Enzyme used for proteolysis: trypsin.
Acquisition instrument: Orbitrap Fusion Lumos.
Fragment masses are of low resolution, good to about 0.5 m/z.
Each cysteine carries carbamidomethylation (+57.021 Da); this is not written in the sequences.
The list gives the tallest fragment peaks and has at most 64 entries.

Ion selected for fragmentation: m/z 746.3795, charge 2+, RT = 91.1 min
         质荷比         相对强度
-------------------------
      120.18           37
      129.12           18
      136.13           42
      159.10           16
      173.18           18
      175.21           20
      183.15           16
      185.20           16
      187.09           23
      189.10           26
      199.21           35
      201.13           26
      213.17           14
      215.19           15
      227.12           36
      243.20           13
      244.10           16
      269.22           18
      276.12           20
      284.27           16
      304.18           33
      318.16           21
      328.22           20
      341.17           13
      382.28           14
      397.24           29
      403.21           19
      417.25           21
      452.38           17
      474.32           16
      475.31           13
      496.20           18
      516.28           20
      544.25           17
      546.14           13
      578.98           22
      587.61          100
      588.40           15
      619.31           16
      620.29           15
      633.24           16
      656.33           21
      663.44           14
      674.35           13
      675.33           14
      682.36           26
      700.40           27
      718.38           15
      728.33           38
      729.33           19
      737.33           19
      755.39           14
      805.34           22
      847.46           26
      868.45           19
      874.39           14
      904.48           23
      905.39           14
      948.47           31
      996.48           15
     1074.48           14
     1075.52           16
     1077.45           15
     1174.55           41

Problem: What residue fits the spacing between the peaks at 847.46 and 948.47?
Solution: A difference of 101.01 is observed; it matches threonine (T), residue mass 101.05.

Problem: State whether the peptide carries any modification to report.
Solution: No, nothing to report.

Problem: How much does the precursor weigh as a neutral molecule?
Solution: 1490.744 Da, from (m/z − 1.00728) × 2.

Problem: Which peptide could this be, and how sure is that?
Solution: MGEPETFIGLLER [high, 99%]

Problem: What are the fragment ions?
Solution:
587.61 → y10++ or y5+
1174.55 → y10+
120.18 → F immonium
304.18 → y2+
948.47 → y8+
397.24 → b4-H2O+
700.40 → y6+
847.46 → y7+
189.10 → b2+
318.16 → b3+
417.25 → y3+
516.28 → a5+
175.21 → y1+
737.33 → precursor-H2O++
544.25 → b5+
1075.52 → b10+

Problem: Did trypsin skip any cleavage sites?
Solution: The peptide contains none.

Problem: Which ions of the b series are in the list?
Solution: b2, b3, b5 and b10.

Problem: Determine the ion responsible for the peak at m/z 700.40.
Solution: m/z 700.40 is assigned as y6+, that is, the last 6 residues (IGLLER), charge 1+.